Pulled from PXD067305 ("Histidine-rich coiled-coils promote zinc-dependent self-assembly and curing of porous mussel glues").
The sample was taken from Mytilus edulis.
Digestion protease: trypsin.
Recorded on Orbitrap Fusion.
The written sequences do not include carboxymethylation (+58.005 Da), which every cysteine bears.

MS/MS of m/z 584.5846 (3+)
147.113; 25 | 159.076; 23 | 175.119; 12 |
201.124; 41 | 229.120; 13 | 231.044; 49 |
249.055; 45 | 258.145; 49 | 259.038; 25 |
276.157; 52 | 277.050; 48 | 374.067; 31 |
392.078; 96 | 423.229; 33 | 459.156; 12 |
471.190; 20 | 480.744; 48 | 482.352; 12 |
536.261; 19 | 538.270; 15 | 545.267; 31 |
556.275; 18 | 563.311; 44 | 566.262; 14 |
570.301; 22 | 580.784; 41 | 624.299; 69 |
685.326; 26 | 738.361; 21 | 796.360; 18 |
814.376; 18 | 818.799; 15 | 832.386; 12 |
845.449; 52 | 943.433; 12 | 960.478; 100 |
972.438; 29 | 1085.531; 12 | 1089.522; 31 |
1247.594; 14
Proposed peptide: CDDLSAEN(+0.98)GQLRN(+0.98)EK
Match probability: 95%
Could also be: nothing close
Modifications: deamidation on N8 and deamidation on N13
Elemental formula: C68H110N20O32S
Monoisotopic mass: 1750.7316 Da
Precursor mass error: +0.2 ppm
Share of listed intensity explained: 72%
Cleavages seen: 9 of 14
Protein match: Paramyosin (MEDL_24660, A0A8S3RM96)
Location: 386-400
Protein's organism: Mytilus edulis
Neutral mass: 1750.732 Da
Order not fixed by the main ion series: C1-D2, G9-N13
Explained peaks:
147.11 y1
159.08 SA internal
201.12 LS internal
229.12 DL internal
249.06 a2
258.15 y2-H2O
259.04 b2-H2O
276.16 y2
277.05 b2
374.07 b3-H2O
392.08 b3
423.23 y7++
480.74 y8++
536.26 y9-H2O++
545.27 y9++
580.78 y10++
624.30 y11++
738.36 y13++
845.45 y7
960.48 y8
1089.52 y9
1247.59 y11